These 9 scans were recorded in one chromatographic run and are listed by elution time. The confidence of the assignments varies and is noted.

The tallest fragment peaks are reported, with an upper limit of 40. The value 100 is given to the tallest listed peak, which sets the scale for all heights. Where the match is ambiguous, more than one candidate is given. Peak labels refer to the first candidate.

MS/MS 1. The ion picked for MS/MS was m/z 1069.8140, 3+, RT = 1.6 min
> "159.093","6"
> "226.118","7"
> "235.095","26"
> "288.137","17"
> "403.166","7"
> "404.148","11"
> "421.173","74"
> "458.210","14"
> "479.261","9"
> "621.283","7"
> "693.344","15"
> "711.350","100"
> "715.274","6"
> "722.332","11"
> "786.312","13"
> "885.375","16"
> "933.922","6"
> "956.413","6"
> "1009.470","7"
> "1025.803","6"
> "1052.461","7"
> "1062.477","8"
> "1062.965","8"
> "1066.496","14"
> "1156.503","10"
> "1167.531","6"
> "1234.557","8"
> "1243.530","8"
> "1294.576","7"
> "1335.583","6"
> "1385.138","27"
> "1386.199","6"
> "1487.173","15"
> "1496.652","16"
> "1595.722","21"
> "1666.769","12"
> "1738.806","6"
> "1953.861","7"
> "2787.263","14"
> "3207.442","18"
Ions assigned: 235.095 y2 | 421.173 y3 | 621.283 y5 | 722.332 y6 | 1009.470 y8 | 1066.496 y9 | 1167.531 y10 | 458.210 b4 | 711.350 b7 | 1496.652 b15 | 1595.722 b16 | 1666.769 b17 | 1953.861 b20 | 2787.263 b28 | 403.166 y3-H2O | 693.344 b7-H2O | 3207.442 precursor | 226.118 int(PQ) | 288.137 int(TW) | 479.261 int(PQPGV) | 159.093 imm. W
Proposed sequence: MTPQPGVPAEEC[Carbamidomethyl]GAAVAAESSTGTWTTVWTD
ID confidence: 90%
Chemical formula: C137H207N35O50S2
Cleavages seen: 13 of 30
Neutral mass: 3206.420 Da

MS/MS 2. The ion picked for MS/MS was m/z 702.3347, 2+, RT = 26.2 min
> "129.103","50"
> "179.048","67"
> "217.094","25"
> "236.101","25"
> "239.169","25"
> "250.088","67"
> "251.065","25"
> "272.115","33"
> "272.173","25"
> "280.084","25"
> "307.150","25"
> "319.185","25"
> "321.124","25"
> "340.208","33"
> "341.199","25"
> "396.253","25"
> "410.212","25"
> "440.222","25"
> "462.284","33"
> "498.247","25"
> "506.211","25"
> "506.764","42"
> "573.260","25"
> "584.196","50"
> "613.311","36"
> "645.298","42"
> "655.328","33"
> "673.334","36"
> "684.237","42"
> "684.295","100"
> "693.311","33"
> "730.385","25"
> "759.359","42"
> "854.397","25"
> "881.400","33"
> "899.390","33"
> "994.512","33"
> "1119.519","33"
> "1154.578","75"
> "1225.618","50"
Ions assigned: 179.048 y1 | 250.088 y2 | 321.124 y3 | 673.334 b6 | 506.764 b9^2+ | 1154.578 b11 | 1225.618 b12 | 613.311 b12^2+ | 655.328 b6-H2O | 881.400 b8-H2O | 994.512 b9-H2O | 498.247 b9-NH3^2+
Proposed sequence: EAAKWSPELAAAC[Carbamidomethyl]
ID confidence: 75%
Other candidates: none of these - 25%
Neutral mass: 1402.655 Da

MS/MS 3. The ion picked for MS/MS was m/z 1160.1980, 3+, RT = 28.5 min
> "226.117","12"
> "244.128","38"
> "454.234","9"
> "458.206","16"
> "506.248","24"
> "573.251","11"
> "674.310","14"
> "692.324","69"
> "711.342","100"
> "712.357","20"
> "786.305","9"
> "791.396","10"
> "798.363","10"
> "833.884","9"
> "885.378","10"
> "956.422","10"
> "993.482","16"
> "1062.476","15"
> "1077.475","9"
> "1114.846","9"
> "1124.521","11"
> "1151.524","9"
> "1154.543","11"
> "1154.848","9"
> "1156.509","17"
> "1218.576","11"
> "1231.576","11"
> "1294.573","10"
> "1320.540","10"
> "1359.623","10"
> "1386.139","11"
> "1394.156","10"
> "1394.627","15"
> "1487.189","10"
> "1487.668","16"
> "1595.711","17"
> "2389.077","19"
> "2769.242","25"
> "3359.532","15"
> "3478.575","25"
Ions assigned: 506.248 y5 | 692.324 y6 | 791.396 y7 | 993.482 y9 | 458.206 b4 | 711.342 b7 | 1595.711 b16 | 3359.532 b33 | 674.310 y6-H2O | 2769.242 b28-H2O | 1154.543 precursor-NH3^3+ | 3478.575 precursor | 226.117 int(PQ)
Proposed sequence: MTPQPGVPAEEC[Carbamidomethyl]GAAVAAESSTGTWTTVWTDGLT
ID confidence: 60%
Other candidates: none of these - 40%
Neutral mass: 3477.572 Da

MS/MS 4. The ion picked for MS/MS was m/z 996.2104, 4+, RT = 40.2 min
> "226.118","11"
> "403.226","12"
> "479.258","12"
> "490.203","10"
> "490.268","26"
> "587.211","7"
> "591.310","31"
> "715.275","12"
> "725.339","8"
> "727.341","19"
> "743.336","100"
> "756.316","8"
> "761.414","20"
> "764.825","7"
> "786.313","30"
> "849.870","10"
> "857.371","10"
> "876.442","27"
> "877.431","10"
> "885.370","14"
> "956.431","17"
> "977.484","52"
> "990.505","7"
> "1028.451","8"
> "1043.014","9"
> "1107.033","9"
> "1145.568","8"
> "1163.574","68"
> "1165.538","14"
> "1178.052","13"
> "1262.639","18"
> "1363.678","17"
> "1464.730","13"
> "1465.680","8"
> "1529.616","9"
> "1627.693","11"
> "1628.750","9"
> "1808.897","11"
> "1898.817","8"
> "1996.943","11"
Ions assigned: 403.226 y3 | 490.268 y4 | 591.310 y5 | 761.414 y7 | 876.442 y8 | 977.484 y9 | 1163.574 y10 | 1262.639 y11 | 1363.678 y12 | 1464.730 y13 | 1808.897 y16 | 1996.943 y18 | 1107.033 y20^2+ | 1178.052 y22^2+ | 743.336 b7 | 1627.693 b16 | 1898.817 b19 | 1145.568 y10-H2O | 725.339 b7-H2O | 226.118 int(PQ) | 587.211 int(PAEEC[Carbamidomethyl])
Proposed sequence: M[Oxidation]TPQP[Oxidation]GVPAEEC[Carbamidomethyl]GAAVAAESSTGTWTTVWTDGLTSLDR
ID confidence: 30%
Other candidates: M[Oxidation]TP[Oxidation]QPGVPAEEC[Carbamidomethyl]GAAVAAESSTGTWTTVWTDGLTSLDR - 10%; none of these - 60%
The doubt is over which residue is modified.
Neutral mass: 3980.812 Da

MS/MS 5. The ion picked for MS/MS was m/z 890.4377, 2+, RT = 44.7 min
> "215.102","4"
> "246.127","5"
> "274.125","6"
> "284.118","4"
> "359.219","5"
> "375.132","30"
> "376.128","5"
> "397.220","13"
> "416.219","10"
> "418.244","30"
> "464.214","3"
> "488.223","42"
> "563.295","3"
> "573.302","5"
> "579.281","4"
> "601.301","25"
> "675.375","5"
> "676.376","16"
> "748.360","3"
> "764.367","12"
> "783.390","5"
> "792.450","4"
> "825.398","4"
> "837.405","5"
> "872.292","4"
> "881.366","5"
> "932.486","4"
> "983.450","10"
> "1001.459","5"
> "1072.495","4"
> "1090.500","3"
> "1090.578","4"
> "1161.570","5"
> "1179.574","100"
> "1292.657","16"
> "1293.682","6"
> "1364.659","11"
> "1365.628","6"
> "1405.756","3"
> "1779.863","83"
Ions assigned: 416.219 y5 | 983.450 y11 | 1179.574 y13 | 1292.657 y14 | 1405.756 y15 | 783.390 y16^2+ | 215.102 b2 | 375.132 b3 | 488.223 b4 | 601.301 b5 | 1364.659 b13 | 1161.570 y13-H2O | 837.405 b17-NH3^2+ | 573.302 a5 | 1779.863 precursor
Proposed sequence: DVC[Carbamidomethyl]IIPVSAHGTNPASAA
ID confidence: 90%
Chemical formula: C75H122N22O26S
Cleavages seen: 6 of 17
Neutral mass: 1778.861 Da

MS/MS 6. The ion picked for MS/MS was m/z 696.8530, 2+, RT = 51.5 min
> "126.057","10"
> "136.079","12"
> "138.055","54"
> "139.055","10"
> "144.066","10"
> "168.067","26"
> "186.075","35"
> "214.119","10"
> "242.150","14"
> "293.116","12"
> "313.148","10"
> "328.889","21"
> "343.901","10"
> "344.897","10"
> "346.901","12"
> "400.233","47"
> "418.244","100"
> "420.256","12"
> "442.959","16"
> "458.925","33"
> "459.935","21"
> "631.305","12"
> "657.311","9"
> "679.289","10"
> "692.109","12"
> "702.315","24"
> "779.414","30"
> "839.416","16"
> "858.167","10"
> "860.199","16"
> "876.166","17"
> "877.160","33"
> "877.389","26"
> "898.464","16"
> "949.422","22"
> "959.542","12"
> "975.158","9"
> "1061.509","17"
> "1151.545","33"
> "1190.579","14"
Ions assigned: 839.416 y8 | 1151.545 y12 | 242.150 b3 | 898.464 b11 | 1061.509 b12 | 1190.579 b13
Proposed sequence: AAVPSGASTGVYEAL
ID confidence: 75%
Other candidates: none of these - 25%
Neutral mass: 1391.691 Da

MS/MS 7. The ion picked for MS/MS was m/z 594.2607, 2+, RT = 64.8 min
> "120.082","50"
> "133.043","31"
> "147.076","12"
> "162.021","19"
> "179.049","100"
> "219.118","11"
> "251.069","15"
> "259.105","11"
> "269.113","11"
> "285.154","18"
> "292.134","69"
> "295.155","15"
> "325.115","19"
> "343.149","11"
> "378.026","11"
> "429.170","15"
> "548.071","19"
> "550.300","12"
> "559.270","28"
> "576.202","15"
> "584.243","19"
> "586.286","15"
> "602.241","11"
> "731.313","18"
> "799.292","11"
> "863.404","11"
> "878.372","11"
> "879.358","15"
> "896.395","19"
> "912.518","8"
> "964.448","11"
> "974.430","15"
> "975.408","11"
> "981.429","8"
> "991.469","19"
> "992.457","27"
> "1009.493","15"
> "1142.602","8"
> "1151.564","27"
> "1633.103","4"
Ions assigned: 179.049 y1 | 292.134 y2 | 602.241 b6 | 896.395 b8 | 1009.493 b9 | 584.243 b6-H2O | 731.313 b7-H2O | 878.372 b8-H2O | 879.358 b8-NH3 | 991.469 b9-H2O | 992.457 b9-NH3 | 259.105 int(NGS) | 120.082 imm. F | 133.043 imm. C(cam)
Proposed sequence: NTNGSQFFLC[Carbamidomethyl]
ID confidence: 55%
Other candidates: none of these - 45%
Neutral mass: 1186.507 Da

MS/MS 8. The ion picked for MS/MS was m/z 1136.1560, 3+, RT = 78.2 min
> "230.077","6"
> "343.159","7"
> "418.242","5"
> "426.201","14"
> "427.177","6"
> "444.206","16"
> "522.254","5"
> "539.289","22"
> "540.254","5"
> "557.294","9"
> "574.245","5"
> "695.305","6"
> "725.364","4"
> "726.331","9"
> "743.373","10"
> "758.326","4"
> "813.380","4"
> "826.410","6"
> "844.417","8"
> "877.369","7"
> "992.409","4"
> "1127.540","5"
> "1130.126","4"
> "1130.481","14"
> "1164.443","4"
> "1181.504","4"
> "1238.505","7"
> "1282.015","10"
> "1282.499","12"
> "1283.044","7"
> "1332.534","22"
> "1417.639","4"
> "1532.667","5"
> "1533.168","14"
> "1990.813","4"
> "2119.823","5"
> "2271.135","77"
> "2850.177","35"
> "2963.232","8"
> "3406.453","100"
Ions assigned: 574.245 y5 | 877.369 y7 | 992.409 y8 | 1164.443 y10 | 695.305 y12^2+ | 1990.813 y18 | 2119.823 y19 | 1238.505 y22^2+ | 1282.015 y23^2+ | 1332.534 y24^2+ | 2850.177 y25 | 2963.232 y26 | 1532.667 y27^2+ | 230.077 b2 | 343.159 b3 | 444.206 b4 | 557.294 b5 | 743.373 b6 | 844.417 b7 | 426.201 b4-H2O | 427.177 b4-NH3 | 539.289 b5-H2O | 725.364 b6-H2O | 726.331 b6-NH3 | 826.410 b7-H2O | 1130.481 precursor-NH3^3+ | 3406.453 precursor | 1533.168 y27^2+ isotope
Proposed sequence: DNLTLWTSDLQEEGGDDQPKGDDM[Oxidation]RPEEAE
ID confidence: 90%
Chemical formula: C139H212N38O60S
Cleavages seen: 14 of 29
Neutral mass: 3405.446 Da

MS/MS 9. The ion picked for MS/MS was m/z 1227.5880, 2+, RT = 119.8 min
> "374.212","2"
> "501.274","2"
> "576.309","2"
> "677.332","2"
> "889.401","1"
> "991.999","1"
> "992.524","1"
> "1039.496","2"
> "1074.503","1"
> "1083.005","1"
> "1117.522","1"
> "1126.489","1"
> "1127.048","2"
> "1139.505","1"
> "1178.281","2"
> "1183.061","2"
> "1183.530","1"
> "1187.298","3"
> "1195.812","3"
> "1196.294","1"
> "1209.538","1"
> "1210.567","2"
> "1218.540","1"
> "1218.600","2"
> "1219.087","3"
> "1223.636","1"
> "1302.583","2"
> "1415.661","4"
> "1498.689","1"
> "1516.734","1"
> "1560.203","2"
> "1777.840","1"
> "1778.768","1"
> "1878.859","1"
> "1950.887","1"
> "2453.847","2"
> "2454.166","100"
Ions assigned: 576.309 y6 | 1039.496 y11 | 1139.505 b10 | 1302.583 b11 | 1415.661 b12 | 1516.734 b13 | 1777.840 b16 | 889.401 b16^2+ | 1878.859 b17 | 1083.005 b20^2+ | 1183.061 b22^2+ | 1498.689 b13-H2O | 1074.503 b20-NH3^2+ | 1117.522 b21-H2O^2+ | 1218.600 precursor-H2O^2+ | 1219.087 precursor-NH3^2+ | 2454.166 precursor
Proposed sequence: ELGMPIVM[Oxidation]HDYLTGGFTANTSLA
ID confidence: 45%
Other candidates: ELGM[Oxidation]PIVMHDYLTGGFTANTSLA - 40%
The doubt is over which residue is modified.
Neutral mass: 2453.161 Da

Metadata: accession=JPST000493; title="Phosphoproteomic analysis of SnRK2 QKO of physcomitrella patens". The study looks for phosphoproteins that act downstream of SnRK2 protein kinases in abscisic acid (ABA) signalling in the moss Physcomitrella patens. Phosphoproteomes of a SnRK2 quadruple knockout mutant were measured by label-free LC-MS/MS, presumably alongside wild type. For digestion, trypsin was used. What were the spectra measured on? TripleTOF 5600.